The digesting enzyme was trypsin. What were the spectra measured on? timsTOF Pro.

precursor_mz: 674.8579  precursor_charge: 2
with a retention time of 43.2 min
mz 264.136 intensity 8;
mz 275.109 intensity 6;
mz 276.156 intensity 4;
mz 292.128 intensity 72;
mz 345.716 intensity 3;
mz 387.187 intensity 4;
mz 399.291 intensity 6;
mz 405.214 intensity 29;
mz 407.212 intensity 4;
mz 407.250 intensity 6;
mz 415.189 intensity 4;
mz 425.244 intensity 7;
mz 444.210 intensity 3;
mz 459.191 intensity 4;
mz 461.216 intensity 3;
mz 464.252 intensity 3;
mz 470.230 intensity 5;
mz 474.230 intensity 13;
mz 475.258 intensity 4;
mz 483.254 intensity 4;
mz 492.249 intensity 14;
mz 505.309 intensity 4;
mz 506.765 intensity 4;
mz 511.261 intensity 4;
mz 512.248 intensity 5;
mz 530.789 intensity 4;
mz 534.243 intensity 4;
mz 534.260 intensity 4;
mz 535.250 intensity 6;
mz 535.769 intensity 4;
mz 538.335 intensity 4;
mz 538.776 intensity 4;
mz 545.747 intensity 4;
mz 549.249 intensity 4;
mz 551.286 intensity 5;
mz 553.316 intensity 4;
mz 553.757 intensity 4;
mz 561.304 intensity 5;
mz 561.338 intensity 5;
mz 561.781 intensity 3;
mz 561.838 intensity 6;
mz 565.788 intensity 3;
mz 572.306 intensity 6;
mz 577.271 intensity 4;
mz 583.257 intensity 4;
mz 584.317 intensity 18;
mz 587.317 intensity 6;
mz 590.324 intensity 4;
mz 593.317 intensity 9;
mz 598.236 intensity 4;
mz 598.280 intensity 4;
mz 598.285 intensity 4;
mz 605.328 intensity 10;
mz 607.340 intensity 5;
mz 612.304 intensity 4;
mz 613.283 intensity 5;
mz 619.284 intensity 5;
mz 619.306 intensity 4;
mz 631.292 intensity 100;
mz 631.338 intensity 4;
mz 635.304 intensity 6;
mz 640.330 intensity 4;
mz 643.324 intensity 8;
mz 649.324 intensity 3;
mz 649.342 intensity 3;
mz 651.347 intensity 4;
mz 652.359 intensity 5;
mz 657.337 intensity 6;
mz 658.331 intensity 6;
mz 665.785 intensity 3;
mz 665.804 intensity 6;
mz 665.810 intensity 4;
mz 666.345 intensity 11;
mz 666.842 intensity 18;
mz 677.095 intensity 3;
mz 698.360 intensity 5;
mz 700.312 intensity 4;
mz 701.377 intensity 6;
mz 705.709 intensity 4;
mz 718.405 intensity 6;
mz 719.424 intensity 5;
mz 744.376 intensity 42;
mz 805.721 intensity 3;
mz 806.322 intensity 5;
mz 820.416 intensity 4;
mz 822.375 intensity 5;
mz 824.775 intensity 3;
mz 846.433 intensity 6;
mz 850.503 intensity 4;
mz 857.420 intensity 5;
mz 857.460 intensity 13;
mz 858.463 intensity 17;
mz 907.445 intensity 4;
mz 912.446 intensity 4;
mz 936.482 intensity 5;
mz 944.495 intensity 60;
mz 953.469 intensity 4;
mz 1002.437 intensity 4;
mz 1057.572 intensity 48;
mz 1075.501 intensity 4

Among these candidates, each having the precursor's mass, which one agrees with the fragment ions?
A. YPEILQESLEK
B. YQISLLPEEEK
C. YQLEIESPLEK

(B)

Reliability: 0.99
Assignments:
264.136,a2
276.156,y2
292.128,b2
387.187,y3-H2O
405.214,b3
464.252,a4
474.230,b4-H2O
492.249,b4
534.243,y4
584.317,y10-H2O^2
587.317,b5-H2O
593.317,y10^2
605.328,b5
613.283,y5-H2O
631.292,y5
666.345,parent-NH3^2
701.377,b6-NH3
718.405,b6
744.376,y6
857.460,y7
944.495,b8
1057.572,y9